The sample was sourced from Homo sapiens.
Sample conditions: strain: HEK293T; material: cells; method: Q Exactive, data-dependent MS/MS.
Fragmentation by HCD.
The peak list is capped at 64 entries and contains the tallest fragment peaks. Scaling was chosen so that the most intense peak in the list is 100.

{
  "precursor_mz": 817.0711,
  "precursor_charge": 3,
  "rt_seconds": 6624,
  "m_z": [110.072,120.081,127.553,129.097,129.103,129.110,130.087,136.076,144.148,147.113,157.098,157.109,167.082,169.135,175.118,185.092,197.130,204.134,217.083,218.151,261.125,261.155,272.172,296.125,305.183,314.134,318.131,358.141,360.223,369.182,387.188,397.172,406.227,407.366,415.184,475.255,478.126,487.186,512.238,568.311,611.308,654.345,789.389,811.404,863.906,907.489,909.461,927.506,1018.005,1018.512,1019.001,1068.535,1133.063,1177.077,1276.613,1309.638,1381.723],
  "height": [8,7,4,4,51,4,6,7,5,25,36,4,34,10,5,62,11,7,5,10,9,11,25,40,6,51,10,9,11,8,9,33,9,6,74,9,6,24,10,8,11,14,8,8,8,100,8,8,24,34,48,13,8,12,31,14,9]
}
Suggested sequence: PSETPVLC[+57.0215]QQC[+57.0215]GGKPGVTFTSAK (confidence 99%)
Elemental formula: C104H169N29O35S2; Calculated mass: 2448.1777 Da; Error: +5.6 ppm; Matched intensity: 70%; Observed mass: 2448.191 Da
Assigned peaks: imm F = 120.081, y1-H2O = 129.103, y1-NH3 = 130.087, y1 = 147.113, a2 = 157.098, b2-H2O = 167.082, int(PV-CO) = 169.135, b2 = 185.092, int(PV) = 197.130, int(SE) = 217.083, y2 = 218.151, b3-H2O = 296.125, y3 = 305.183, b3 = 314.134, int(SET) = 318.131, a4 = 387.188, b4-H2O = 397.172, y4 = 406.227, b4 = 415.184, b5 = 512.238, b6 = 611.308, y6 = 654.345, precursor-NH3³⁺ = 811.404, y9 = 907.489, y19²⁺ = 1018.005, y19²⁺ 13C = 1018.512, y20²⁺ = 1068.535, y21²⁺ = 1133.063, y13 = 1309.638